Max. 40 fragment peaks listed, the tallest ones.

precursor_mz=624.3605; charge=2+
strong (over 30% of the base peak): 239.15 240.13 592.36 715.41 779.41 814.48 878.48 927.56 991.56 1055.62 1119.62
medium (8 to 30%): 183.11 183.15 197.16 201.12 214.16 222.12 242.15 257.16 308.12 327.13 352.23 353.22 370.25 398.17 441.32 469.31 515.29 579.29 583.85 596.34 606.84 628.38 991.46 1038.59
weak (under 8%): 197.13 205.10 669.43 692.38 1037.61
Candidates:
1. KQIVSLVM[Oxidation]GTR (confidence 99%)
Theoretical neutral mass: 1246.7067 Da
Precursor mass error: -0.2 ppm
Bonds covered: 6 of 10
Species: Chlorobaculum tepidum
Measured neutral mass: 1246.706 Da
Stretches of unproven order: V7-R11
Peak assignments: y5 = 579.29, y6 = 692.38, y7 = 779.41, y8 = 878.48, y9 = 991.56, y10 = 1119.62, b2 = 257.16, b3 = 370.25, b4 = 469.31, b6 = 669.43, y5-CH4SO = 515.29, y6-CH4SO = 628.38, y7-CH4SO = 715.41, y8-CH4SO = 814.48, y9-CH4SO = 927.56, y10-CH4SO = 1055.62, b2-H2O = 239.15, b2-NH3 = 240.13, b3-H2O = 352.23, b3-NH3 = 353.22, a4 = 441.32, parent-CH4SO++ = 592.36, SL-H2O internal = 183.11, SL internal = 201.12, QI-CO internal = 214.16, QI internal = 242.15

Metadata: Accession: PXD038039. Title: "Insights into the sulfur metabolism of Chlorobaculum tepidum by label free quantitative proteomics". Biological source: Chlorobaculum tepidum TLS. Digestion: trypsin. MS/MS fragmentation: HCD.